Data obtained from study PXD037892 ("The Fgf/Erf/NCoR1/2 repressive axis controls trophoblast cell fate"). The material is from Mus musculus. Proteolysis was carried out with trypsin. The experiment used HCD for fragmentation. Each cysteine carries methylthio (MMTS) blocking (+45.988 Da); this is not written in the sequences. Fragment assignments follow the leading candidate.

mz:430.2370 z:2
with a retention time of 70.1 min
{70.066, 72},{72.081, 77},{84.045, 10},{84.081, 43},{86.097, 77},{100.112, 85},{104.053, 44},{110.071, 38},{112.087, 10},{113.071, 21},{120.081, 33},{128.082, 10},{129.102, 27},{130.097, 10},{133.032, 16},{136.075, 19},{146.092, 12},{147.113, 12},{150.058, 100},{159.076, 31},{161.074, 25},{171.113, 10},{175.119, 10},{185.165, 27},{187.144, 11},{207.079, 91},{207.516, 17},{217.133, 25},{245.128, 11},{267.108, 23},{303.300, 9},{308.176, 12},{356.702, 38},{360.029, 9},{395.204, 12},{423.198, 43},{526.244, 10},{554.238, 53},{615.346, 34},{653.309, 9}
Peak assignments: P immonium 70.07; E-H2O immonium 84.05; L/I immonium 86.10; R-NH3 immonium 112.09; F immonium 120.08; y1 175.12; a2 217.13; b2 245.13; y5²⁺ 308.18; y6²⁺ 356.70; y5 615.35
Candidate: FPPIETR
Est. probability: 0.70
Next best: anything else 0.30
Observed mass: 858.459 Da